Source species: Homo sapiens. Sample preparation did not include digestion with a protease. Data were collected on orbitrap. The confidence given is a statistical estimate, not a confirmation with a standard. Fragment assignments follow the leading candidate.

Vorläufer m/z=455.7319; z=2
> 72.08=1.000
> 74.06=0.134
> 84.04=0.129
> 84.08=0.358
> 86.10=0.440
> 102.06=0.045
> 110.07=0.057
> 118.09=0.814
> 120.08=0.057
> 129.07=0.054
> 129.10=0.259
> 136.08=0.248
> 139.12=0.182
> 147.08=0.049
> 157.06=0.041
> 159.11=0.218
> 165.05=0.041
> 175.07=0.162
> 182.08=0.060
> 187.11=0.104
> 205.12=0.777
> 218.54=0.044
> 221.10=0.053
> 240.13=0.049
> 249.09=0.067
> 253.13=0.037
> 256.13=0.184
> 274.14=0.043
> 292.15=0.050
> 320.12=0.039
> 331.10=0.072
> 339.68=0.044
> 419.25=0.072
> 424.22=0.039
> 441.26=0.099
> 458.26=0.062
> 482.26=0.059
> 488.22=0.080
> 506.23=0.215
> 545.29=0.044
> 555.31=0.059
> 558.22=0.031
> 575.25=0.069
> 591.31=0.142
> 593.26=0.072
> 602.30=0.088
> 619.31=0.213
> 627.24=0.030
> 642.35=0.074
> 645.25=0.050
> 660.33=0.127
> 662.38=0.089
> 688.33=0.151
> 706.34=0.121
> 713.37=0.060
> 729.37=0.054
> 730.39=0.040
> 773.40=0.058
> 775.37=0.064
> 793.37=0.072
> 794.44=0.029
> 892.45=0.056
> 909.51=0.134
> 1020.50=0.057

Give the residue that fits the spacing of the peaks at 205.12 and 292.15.
A residue mass of 87.03, that of serine (S), matches the observed gap of 87.03.

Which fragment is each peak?
118.09 (y1 +V), 205.12 (y2 +S), 292.15 (y3 +S), 662.38 (y6 +KEI), 249.09 (b2 +M[+15.9949]T), 506.23 (b4 +KE), 619.31 (b5 +I), 706.34 (b6 +S), 793.37 (b7 +S), 187.11 (y2-H2O), 274.14 (y3-H2O), 488.22 (b4-H2O), 555.31 (b5-CH4SO), 642.35 (b6-CH4SO), 688.33 (b6-H2O), 729.37 (b7-CH4SO), 775.37 (b7-H2O), 221.10 (a2), 591.31 (a5), 147.08 (internal SS-CO), 157.06 (internal SS-H2O), 175.07 (internal SS), 458.26 (internal KEIS), 72.08 (immonium V), 74.06 (immonium T), 84.04 (immonium E-H2O), 84.08 (immonium K-NH3), 86.10 (immonium L/I), 102.06 (immonium E)

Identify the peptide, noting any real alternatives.
M[+15.9949]TKEISSV - very high